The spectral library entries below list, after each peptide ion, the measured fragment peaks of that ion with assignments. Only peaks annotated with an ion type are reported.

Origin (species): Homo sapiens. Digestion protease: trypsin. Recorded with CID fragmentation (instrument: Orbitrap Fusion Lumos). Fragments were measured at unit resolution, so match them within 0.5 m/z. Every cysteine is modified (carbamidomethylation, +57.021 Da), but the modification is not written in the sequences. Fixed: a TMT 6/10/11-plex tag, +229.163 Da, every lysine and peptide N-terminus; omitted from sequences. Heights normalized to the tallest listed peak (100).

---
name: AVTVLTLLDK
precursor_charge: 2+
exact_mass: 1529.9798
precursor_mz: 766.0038
data:
  - [301.21, 20, "b1"]
  - [376.26, 100, "y1"]
  - [400.32, 18, "b2"]
  - [473.34, 26, "a3"]
  - [491.29, 28, "y2"]
  - [501.28, 26, "b3"]
  - [582.28, 21, "b4-H2O"]
  - [600.42, 31, "b4"]
  - [604.31, 40, "y3"]
  - [713.30, 62, "b5"]
  - [714.30, 36, "b5 M+1"]
  - [757.07, 82, "prec-H2O++"]
  - [814.46, 59, "b6"]
  - [818.50, 37, "y5"]
  - [931.66, 43, "y6"]
  - [932.70, 23, "y6 M+1"]
  - [1030.63, 28, "y7"]
  - [1040.68, 19, "b8"]
  - [1131.66, 42, "y8"]
  - [1155.60, 85, "b9"]
  - [1156.60, 23, "b9 M+1"]
Match probability: 0.99

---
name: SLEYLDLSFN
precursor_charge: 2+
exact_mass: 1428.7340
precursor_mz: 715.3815
data:
  - [280.16, 27, "y2"]
  - [367.13, 34, "y3"]
  - [463.19, 7, "y4-NH3"]
  - [480.25, 13, "y4"]
  - [559.32, 22, "b3"]
  - [560.36, 8, "b3 M+1"]
  - [595.23, 27, "y5"]
  - [596.42, 8, "y5 M+1"]
  - [706.38, 33, "prec-H2O++"]
  - [722.28, 10, "b4"]
  - [835.47, 41, "b5"]
  - [836.51, 10, "b5 M+1"]
  - [871.43, 16, "y7"]
  - [950.51, 33, "b6"]
  - [951.50, 9, "b6 M+1"]
  - [1063.53, 100, "b7"]
  - [1064.51, 27, "b7 M+1"]
  - [1132.55, 62, "b8-H2O"]
  - [1133.55, 15, "b8-H2O M+1"]
  - [1150.54, 64, "b8"]
  - [1151.53, 19, "b8 M+1"]
  - [1297.68, 8, "b9"]
Match probability: 0.99